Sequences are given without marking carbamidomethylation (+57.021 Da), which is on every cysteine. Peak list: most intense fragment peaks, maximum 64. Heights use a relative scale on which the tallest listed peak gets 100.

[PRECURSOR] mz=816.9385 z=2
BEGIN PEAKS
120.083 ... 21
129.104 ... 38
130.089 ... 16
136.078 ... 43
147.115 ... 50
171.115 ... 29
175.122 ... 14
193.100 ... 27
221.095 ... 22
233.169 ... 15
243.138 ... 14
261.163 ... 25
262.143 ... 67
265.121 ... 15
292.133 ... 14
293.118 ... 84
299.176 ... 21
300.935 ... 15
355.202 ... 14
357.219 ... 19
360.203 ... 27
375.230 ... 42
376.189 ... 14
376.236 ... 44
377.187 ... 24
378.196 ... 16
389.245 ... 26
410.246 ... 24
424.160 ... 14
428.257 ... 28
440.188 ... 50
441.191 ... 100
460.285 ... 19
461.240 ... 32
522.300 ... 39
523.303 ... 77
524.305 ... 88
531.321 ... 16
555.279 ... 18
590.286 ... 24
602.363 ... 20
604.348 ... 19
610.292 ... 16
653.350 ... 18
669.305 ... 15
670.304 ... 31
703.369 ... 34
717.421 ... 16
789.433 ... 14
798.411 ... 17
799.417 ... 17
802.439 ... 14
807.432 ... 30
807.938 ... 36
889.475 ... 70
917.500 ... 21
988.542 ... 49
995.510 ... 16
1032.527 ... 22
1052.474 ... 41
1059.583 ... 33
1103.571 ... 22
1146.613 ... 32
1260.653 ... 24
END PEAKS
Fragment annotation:
* 147.115 = y(1)
* 461.240 = y(5)
* 590.286 = y(6)
* 703.369 = y(7)
* 802.439 = y(8)
* 889.475 = y(9)
* 988.542 = y(10)
* 1059.583 = y(11)
* 1146.613 = y(12)
* 1260.653 = y(13)
* 171.115 = b(2)
* 129.104 = y(1)-H2O
* 130.089 = y(1)-NH3
* 355.202 = b(4)-H2O
* 807.938 = p-H2O^2
* 357.219 = int(AVSV)
Best hit: LGTTNSAVSVLEGGEAK
Conf.: 99%
Other contenders: none
Intensity explained: 27%
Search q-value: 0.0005
Organism: Brochothrix thermosphacta
Observed mass: 1631.862 Da
Termini: one end was not made by the enzyme
Residues the ladder does not order: L1-G2, G13-A16

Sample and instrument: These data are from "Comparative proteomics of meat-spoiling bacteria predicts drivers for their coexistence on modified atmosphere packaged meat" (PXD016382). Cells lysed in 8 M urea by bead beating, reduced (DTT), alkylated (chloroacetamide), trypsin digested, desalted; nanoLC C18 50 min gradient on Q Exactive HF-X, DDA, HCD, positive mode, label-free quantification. Digestion enzyme: trypsin. Instrument: Q Exactive HF-X; fragmentation: HCD.